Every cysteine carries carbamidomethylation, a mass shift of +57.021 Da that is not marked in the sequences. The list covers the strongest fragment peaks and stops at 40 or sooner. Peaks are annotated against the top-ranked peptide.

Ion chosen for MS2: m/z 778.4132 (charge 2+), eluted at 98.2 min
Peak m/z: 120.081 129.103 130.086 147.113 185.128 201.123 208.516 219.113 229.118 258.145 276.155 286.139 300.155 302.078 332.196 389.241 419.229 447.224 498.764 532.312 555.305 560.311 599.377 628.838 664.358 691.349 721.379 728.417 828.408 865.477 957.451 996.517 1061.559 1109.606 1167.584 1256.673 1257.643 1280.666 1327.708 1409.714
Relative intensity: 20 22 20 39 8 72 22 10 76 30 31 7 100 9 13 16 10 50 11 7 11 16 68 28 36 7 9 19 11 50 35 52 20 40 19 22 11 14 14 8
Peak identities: 147.113 y1; 276.155 y2; 389.241 y3; 599.377 y5; 728.417 y6; 865.477 y7; 996.517 y8; 498.764 y8^2; 1109.606 y9; 555.305 y9^2; 1256.673 y10; 628.838 y10^2; 1327.708 y11; 664.358 y11^2; 229.118 b2; 300.155 b3; 447.224 b4; 560.311 b5; 691.349 b6; 828.408 b7; 957.451 b8; 1167.584 b10; 1280.666 b11; 1409.714 b12; 129.103 y1-H2O; 130.086 y1-NH3; 258.145 y2-H2O; 201.123 a2; 419.229 a4; 532.312 a5; 185.128 int. IA; 219.113 int. AF; 332.196 int. IAF; 120.081 imm. F
Best hit: DIAFLMHEPLLEK (99%)
Mods: none
Formula: C72H114N16O20S
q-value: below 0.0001
Order taken from the database: D1-I2, P9-L10

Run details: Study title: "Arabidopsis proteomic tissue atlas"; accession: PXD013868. The biological source of the sample is Arabidopsis thaliana. Conditions of this sample: strain: Columbia-0; genotype: wild type. Digested with trypsin. The instrument was Q Exactive HF, and the fragmentation method was HCD.